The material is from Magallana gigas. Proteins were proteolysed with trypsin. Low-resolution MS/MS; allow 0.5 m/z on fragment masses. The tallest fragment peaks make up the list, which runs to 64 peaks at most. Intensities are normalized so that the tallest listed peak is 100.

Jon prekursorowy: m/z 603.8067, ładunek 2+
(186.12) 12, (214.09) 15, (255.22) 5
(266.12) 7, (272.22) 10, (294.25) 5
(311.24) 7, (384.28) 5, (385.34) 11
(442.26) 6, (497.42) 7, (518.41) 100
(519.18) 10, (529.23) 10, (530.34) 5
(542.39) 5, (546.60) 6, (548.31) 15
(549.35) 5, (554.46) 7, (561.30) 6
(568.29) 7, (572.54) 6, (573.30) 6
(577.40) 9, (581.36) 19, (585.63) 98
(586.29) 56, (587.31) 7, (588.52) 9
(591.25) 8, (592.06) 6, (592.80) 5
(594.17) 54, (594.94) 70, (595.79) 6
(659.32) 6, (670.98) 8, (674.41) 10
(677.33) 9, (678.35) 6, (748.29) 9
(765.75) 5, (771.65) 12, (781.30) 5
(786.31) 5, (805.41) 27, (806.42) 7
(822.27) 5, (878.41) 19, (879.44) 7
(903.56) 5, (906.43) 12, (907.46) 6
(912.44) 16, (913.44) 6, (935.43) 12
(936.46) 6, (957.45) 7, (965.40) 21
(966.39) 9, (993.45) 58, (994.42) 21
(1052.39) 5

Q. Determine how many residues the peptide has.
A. Residue count: 11.

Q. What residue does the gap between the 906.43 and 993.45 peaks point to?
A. Taking the difference yields 87.02, in agreement with serine (S), residue mass 87.03.

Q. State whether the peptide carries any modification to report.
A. No, nothing to report.

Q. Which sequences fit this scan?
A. NVSTGAEYPIR
Conf.: 95%
Also possible: none in contention

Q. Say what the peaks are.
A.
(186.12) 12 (a2), (214.09) 15 (b2), (255.22) 5 (?)
(266.12) 7 (?), (272.22) 10 (?), (294.25) 5 (?)
(311.24) 7 (?), (384.28) 5 (b4-H2O), (385.34) 11 (y3)
(442.26) 6 (b5-NH3), (497.42) 7 (y9++), (518.41) 100 (?)
(519.18) 10 (?), (529.23) 10 (?), (530.34) 5 (?)
(542.39) 5 (?), (546.60) 6 (?), (548.31) 15 (y4)
(549.35) 5 (y4 iso1), (554.46) 7 (?), (561.30) 6 (?)
(568.29) 7 (?), (572.54) 6 (?), (573.30) 6 (?)
(577.40) 9 (?), (581.36) 19 (?), (585.63) 98 (?)
(586.29) 56 (?), (587.31) 7 (?), (588.52) 9 (?)
(591.25) 8 (?), (592.06) 6 (?), (592.80) 5 (?)
(594.17) 54 (?), (594.94) 70 (p-H2O++), (595.79) 6 (?)
(659.32) 6 (?), (670.98) 8 (?), (674.41) 10 (?)
(677.33) 9 (y5), (678.35) 6 (?), (748.29) 9 (y6)
(765.75) 5 (?), (771.65) 12 (?), (781.30) 5 (?)
(786.31) 5 (?), (805.41) 27 (y7), (806.42) 7 (y7 iso1)
(822.27) 5 (b8), (878.41) 19 (?), (879.44) 7 (?)
(903.56) 5 (?), (906.43) 12 (y8), (907.46) 6 (y8 iso1)
(912.44) 16 (?), (913.44) 6 (?), (935.43) 12 (?)
(936.46) 6 (?), (957.45) 7 (?), (965.40) 21 (?)
(966.39) 9 (?), (993.45) 58 (y9), (994.42) 21 (y9 iso1)
(1052.39) 5 (?)

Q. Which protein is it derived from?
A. E3 ubiquitin-protein ligase MIB2 (CGI_10020677, K1RW92), residues 897 to 907 (shared; other genes: 4).

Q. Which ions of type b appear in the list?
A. b2 and b8.

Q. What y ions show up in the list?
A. y3, y4, y5, y6, y7, y8 and y9.

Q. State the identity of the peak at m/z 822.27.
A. The annotation at m/z 822.27 is b8, which stands for the first 8 residues (NVSTGAEY), charge 1+.